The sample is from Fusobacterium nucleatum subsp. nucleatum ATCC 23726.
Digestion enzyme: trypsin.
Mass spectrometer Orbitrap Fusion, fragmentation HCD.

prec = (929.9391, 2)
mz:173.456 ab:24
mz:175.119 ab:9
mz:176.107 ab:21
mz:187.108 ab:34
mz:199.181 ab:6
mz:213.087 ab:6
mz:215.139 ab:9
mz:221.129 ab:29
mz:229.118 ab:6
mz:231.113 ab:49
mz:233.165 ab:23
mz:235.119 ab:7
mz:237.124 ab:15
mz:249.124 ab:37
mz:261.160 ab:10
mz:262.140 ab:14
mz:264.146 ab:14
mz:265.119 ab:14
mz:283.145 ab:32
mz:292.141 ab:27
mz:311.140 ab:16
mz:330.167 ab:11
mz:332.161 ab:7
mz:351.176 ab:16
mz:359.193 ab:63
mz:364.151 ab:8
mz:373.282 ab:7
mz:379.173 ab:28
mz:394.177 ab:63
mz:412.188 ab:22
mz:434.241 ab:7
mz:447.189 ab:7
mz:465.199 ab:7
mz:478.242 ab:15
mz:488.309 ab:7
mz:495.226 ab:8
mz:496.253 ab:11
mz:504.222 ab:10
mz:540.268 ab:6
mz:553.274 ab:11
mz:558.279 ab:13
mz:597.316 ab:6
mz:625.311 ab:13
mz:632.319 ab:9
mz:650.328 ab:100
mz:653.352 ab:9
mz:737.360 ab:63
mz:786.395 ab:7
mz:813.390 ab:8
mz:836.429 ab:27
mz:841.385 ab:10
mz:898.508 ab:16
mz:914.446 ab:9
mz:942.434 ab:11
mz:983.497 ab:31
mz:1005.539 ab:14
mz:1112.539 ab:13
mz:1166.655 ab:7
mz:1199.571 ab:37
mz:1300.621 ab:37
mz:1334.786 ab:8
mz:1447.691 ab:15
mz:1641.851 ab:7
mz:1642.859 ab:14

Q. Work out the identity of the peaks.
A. 262.14 -> y2; 359.19 -> y3; 496.25 -> y4; 553.27 -> y5; 650.33 -> y6; 737.36 -> y7; 836.43 -> y8; 983.50 -> y9; 1112.54 -> y10; 1199.57 -> y11; 1300.62 -> y12; 1447.69 -> y13; 249.12 -> b2; 412.19 -> b3; 478.24 -> y4-18; 632.32 -> y6-18; 231.11 -> b2-18; 394.18 -> b3-18; 221.13 -> a2; 187.11 -> int(VS); 213.09 -> int(PD); 235.12 -> int(HP); 237.12 -> int(TY-28); 265.12 -> int(TY); 283.15 -> int(YF-28); 292.14 -> int(PGH); 311.14 -> int(YF); 364.15 -> int(SEF); 379.17 -> int(SPGH); 465.20 -> int(FTSE); 504.22 -> int(PGHPD)

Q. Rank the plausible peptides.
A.
- FTYFTSEFVSPGHPDK	0.99

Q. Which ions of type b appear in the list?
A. b2 and b3.

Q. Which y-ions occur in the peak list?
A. y2, y3, y4, y5, y6, y7, y8, y9, y10, y11, y12 and y13.

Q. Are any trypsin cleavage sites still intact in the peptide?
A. No missed cleavages.